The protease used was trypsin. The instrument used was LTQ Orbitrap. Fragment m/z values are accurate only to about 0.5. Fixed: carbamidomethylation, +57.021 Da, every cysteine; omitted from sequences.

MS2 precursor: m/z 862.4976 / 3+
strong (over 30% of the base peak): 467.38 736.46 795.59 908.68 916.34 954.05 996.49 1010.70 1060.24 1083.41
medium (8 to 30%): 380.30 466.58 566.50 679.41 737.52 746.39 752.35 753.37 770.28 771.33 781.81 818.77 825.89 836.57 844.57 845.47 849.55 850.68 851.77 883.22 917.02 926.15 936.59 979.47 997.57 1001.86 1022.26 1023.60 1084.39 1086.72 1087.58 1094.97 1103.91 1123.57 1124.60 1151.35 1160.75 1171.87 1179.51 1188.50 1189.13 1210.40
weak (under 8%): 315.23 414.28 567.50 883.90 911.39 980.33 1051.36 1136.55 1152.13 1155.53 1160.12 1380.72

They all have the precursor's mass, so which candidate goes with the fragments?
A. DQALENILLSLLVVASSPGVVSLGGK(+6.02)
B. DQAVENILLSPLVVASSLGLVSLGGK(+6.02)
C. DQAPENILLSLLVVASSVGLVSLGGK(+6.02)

B = DQAVENILLSPLVVASSLGLVSLGGK(+6.02). Matched b and y ion counts: 9 for A, 23 for B and 12 for C.

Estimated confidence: confident
Identified fragments:
380.30  y4
467.38  y5
566.50  y6
679.41  y7
736.46  y8
849.55  y9
936.59  y10
1023.60  y11
795.59  y17^2+
908.68  y19^2+
1022.26  y21^2+
1086.72  y22^2+
1136.55  y23^2+
1171.87  y24^2+
315.23  b3
414.28  b4
770.28  b7
996.49  b9
1083.41  b10
746.39  b14^2+
781.81  b15^2+
825.89  b16^2+
954.05  b19^2+
1010.70  b20^2+
1060.24  b21^2+
1103.91  b22^2+
1160.12  b23^2+
1189.13  b24^2+
979.47  b9-NH3
916.34  b18-H2O^2+
1051.36  b21-H2O^2+
1151.35  b23-H2O^2+
752.35  b7-H2O or y16^2+
567.50  y6 M+1
737.52  y8 M+1
771.33  b7 M+1
980.33  b9-NH3 M+1
997.57  b9 M+1
1084.39  b10 M+1